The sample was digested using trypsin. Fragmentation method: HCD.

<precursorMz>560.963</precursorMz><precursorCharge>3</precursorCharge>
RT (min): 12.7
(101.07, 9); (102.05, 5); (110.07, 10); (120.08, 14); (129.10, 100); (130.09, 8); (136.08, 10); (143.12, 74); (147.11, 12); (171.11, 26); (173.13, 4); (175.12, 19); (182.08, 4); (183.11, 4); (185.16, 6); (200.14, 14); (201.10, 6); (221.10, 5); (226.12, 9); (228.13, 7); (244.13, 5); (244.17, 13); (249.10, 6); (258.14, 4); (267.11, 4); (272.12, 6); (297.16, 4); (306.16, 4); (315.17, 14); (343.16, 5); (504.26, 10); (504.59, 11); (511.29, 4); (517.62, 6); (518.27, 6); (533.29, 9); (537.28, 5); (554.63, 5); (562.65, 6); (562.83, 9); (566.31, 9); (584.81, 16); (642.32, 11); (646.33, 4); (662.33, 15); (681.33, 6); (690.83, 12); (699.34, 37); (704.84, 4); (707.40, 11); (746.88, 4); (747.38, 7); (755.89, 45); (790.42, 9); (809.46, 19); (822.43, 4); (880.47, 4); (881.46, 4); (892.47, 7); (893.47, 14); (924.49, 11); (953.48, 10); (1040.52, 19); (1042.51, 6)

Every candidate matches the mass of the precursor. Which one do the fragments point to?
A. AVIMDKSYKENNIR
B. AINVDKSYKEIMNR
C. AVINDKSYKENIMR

AVINDKSYKENIMR (C). Matched b and y ions: 4 for A, 8 for B and 12 for C.

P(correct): 99%
Annotated peaks: 175.12 (y1), 306.16 (y2), 533.29 (y4), 662.33 (y5), 790.42 (y6), 953.48 (y7), 1040.52 (y8), 584.81 (y9++), 642.32 (y10++), 699.34 (y11++), 755.89 (y12++), 504.26 (y12+++), 537.28 (y13+++), 171.11 (b2), 690.83 (y11-NH3++), 746.88 (y12-H2O++), 747.38 (y12-NH3++), 143.12 (a2), 200.14 (IN-CO internal), 228.13 (IN internal), 244.13 (DK internal), 258.14 (KE internal), 343.16 (IND internal), 102.05 (imm(E)), 136.08 (imm(Y)), 504.59 (y12+++ M+1)